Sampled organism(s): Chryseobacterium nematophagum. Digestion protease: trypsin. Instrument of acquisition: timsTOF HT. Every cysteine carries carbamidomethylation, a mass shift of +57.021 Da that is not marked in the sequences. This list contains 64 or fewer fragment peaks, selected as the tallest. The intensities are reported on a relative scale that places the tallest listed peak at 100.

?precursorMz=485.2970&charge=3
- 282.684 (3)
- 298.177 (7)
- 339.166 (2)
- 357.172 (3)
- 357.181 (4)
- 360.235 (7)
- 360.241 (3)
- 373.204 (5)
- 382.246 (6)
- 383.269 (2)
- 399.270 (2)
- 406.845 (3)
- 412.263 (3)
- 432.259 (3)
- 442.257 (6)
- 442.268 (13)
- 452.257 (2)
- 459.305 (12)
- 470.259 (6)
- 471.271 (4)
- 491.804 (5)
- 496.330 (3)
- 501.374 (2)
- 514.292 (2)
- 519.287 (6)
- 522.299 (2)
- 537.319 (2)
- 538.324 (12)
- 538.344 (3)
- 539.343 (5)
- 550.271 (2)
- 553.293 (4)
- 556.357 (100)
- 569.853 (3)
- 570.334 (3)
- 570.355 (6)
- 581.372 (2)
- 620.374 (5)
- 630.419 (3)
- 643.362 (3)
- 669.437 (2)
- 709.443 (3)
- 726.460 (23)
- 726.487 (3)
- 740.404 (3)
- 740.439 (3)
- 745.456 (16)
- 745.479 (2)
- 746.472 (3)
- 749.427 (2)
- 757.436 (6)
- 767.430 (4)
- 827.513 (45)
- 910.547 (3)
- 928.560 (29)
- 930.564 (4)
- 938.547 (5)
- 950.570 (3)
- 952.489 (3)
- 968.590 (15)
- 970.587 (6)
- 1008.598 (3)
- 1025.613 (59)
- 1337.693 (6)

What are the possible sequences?
TLTLPTTGIPVGKR
Match confidence: confident
Next best: none in contention

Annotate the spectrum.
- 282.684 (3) unassigned
- 298.177 (7) b3-H2O
- 339.166 (2) unassigned
- 357.172 (3) unassigned
- 357.181 (4) unassigned
- 360.235 (7) y3
- 360.241 (3) unassigned
- 373.204 (5) unassigned
- 382.246 (6) int PVGK
- 383.269 (2) unassigned
- 399.270 (2) unassigned
- 406.845 (3) unassigned
- 412.263 (3) unassigned
- 432.259 (3) unassigned
- 442.257 (6) unassigned
- 442.268 (13) unassigned
- 452.257 (2) unassigned
- 459.305 (12) y4
- 470.259 (6) int PTTGI
- 471.271 (4) unassigned
- 491.804 (5) unassigned
- 496.330 (3) unassigned
- 501.374 (2) unassigned
- 514.292 (2) unassigned
- 519.287 (6) unassigned
- 522.299 (2) unassigned
- 537.319 (2) unassigned
- 538.324 (12) unassigned
- 538.344 (3) unassigned
- 539.343 (5) unassigned
- 550.271 (2) unassigned
- 553.293 (4) unassigned
- 556.357 (100) y5
- 569.853 (3) y11²⁺
- 570.334 (3) unassigned
- 570.355 (6) unassigned
- 581.372 (2) unassigned
- 620.374 (5) y12²⁺
- 630.419 (3) unassigned
- 643.362 (3) unassigned
- 669.437 (2) y6
- 709.443 (3) y7-NH3
- 726.460 (23) y7
- 726.487 (3) unassigned
- 740.404 (3) unassigned
- 740.439 (3) unassigned
- 745.456 (16) unassigned
- 745.479 (2) unassigned
- 746.472 (3) unassigned
- 749.427 (2) unassigned
- 757.436 (6) unassigned
- 767.430 (4) b8-H2O
- 827.513 (45) y8
- 910.547 (3) y9-H2O
- 928.560 (29) y9
- 930.564 (4) unassigned
- 938.547 (5) unassigned
- 950.570 (3) unassigned
- 952.489 (3) unassigned
- 968.590 (15) unassigned
- 970.587 (6) unassigned
- 1008.598 (3) y10-NH3
- 1025.613 (59) y10
- 1337.693 (6) unassigned

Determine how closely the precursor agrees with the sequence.
The mass error is +1.9 ppm, as the calculated m/z is 485.2961.

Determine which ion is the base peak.
Peak m/z 556.357 -> y5: the last 5 residues (PVGKR), charge 1+.

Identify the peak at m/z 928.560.
m/z 928.560 is due to y9, that is, the last 9 residues (TTGIPVGKR), charge 1+.